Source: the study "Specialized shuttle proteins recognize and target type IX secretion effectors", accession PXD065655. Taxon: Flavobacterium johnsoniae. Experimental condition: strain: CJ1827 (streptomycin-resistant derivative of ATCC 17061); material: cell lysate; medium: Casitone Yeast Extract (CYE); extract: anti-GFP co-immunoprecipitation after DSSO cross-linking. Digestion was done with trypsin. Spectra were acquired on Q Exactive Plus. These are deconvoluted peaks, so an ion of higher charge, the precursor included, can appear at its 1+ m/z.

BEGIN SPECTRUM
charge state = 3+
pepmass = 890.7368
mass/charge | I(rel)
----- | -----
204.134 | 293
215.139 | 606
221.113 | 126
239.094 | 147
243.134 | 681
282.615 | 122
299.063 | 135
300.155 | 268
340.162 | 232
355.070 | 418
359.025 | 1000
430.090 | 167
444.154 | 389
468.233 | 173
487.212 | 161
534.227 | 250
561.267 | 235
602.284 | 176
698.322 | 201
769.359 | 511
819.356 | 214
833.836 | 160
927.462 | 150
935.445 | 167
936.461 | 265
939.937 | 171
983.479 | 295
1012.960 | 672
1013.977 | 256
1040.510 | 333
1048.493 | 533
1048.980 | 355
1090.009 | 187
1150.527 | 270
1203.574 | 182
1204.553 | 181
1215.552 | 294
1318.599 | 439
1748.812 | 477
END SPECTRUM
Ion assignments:
- y2 +GK, 204.134
- y5 +NAD[Carbamidomethyl], 561.267
- y6 +H, 698.322
- y7 +A, 769.359
- y10 +GTI, 1040.510
- y11 +Y, 1203.574
- y11(2+), 602.284
- y12 +D, 1318.599
- y16, 1748.812
- y18(2+) +FE, 1012.960
- y19(2+) +A, 1048.493
- b2 +IE, 243.134
- b3 +G, 300.155
- a2, 215.139
Likeliest peptide: IEGAGM[Oxidation]AFESETIDYGTIAHNAD[Carbamidomethyl]GK (about even, 60%); alternatively IEGAGM[Oxidation]AFESETIDYGTIAH[Carbamidomethyl]NADGK (less likely, 10%)
The peaks do not settle the modification site.
Measured neutral mass: 2669.189 Da